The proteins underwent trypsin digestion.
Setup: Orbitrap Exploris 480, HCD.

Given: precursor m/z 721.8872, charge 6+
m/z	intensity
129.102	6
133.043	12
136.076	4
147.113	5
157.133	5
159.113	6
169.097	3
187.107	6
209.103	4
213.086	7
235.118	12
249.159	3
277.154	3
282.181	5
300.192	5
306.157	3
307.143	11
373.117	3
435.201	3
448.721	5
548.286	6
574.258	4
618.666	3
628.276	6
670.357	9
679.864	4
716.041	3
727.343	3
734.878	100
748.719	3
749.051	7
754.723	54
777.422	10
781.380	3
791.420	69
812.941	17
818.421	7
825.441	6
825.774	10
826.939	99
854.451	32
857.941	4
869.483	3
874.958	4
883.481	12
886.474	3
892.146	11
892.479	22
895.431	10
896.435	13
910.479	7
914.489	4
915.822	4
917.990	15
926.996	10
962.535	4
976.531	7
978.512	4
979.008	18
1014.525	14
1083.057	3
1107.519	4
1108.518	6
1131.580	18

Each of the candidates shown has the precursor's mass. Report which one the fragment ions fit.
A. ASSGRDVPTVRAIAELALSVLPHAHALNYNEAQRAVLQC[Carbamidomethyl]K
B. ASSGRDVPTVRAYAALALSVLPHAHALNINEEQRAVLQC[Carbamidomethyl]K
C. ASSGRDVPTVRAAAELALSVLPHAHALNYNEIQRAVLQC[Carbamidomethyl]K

C: ASSGRDVPTVRAAAELALSVLPHAHALNYNEIQRAVLQC[Carbamidomethyl]K. Matched b and y ions by option: 5 for A, 7 for B and 25 for C.

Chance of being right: 0.99
Peak assignments:
129.102  y1-H2O
133.043  imm. C(cam)
136.076  imm. Y
147.113  y1
159.113  internal SV-CO
169.097  internal SV-H2O
187.107  internal SV
209.103  internal HA
235.118  internal PH
282.181  internal LSV-H2O
300.192  internal LSV
306.157  internal PHA
307.143  y2
435.201  y3
548.286  y4
574.258  b6
670.357  b14^2
679.864  y11^2
734.878  b15^2
754.723  y19^3
791.420  b16^2
818.421  y13^2
825.441  y21^3
825.774  y21^3 13C
826.939  b17^2
854.451  y22^3
874.958  y14^2
883.481  b18^2
892.146  y23^3
892.479  y23^3 13C
910.479  y15^2
915.822  y24^3
917.990  b19-H2O^2
926.996  b19^2
976.531  b20^2
979.008  y16^2
1014.525  y17^2
1083.057  y18^2
1131.580  y19^2